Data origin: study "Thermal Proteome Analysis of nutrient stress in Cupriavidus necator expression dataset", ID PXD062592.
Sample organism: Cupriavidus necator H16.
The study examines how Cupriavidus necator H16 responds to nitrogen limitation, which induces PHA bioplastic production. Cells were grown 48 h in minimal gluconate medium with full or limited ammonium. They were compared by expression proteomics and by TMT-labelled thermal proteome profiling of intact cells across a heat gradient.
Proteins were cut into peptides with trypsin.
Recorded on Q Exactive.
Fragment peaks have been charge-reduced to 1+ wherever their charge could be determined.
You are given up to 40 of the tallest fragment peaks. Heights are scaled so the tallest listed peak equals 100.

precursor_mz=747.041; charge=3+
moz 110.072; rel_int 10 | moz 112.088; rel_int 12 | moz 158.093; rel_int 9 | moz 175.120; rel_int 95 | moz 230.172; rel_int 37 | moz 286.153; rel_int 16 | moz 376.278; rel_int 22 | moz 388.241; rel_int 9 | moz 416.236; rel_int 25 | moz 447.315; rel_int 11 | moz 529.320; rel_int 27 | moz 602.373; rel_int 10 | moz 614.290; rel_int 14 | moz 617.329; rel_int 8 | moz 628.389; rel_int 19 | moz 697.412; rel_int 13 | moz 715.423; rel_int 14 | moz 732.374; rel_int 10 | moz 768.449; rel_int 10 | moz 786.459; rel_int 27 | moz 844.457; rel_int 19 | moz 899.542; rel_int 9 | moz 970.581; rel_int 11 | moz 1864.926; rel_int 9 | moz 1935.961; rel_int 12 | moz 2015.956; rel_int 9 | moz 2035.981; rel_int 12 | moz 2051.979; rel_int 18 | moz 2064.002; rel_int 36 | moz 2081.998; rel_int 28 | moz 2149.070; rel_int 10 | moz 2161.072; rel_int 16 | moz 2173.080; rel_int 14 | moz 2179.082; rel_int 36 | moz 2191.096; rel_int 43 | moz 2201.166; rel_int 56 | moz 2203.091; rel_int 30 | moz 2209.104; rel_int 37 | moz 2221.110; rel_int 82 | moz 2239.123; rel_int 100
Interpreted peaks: 2239.123 precursor, 175.120 y1, 230.172 intact tag, 529.320 b3, 786.459 b6, 416.236 b2, 628.389 b4, 286.153 y2-H2O, 614.290 y6-NH3, 715.423 b5, 697.412 b5-H2O, 1935.961 b18, 112.088 immonium R-NH3, 970.581 b8, 768.449 b6-H2O, 158.093 y1-NH3, 388.241 a2, 899.542 b7, 1864.926 b17
Assignment: (+229.16)-GELVSAIAAEAELSNAAAER with a calcium ion in place of two protons (+37.947 Da) (unlocalised) [90%]
Taxon: Cupriavidus necator